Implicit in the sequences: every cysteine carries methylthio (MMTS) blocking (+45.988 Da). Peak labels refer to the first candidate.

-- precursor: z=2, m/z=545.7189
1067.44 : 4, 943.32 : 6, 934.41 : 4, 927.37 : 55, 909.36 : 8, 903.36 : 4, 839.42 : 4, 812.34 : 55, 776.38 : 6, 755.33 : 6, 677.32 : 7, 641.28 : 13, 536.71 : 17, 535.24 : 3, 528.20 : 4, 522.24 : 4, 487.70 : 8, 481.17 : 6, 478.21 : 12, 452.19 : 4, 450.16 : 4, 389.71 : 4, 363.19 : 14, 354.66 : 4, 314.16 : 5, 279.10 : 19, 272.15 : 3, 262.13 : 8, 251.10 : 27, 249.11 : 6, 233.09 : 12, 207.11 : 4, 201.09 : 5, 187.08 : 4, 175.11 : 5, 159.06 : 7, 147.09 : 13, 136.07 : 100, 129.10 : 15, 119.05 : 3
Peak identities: y3 at 363.19, y4 at 478.21, y5 at 641.28, y6 at 755.33, y7 at 812.34, y8 at 927.37, b2 at 279.10, b4 at 450.16, y1-H2O at 129.10, y8-H2O at 909.36, a2 at 251.10, immonium Y at 136.07
Match: YDGNYDTDK 99%
Calculated mass: 1089.4251 Da | Precursor error: -1.7 ppm | Bonds covered: 6 of 8 | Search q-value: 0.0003 | Taxon: Heligmosomoides polygyrus | Stretches of unproven order: T7-K9

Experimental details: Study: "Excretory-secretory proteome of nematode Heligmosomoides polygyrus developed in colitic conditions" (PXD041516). Organism(s): Heligmosomoides polygyrus bakeri. Recorded for this sample: material: excretory-secretory products; time: L4 stage (6 days post infection). Protease: trypsin. The mass spectrometer used for acquisition was LTQ Orbitrap Elite.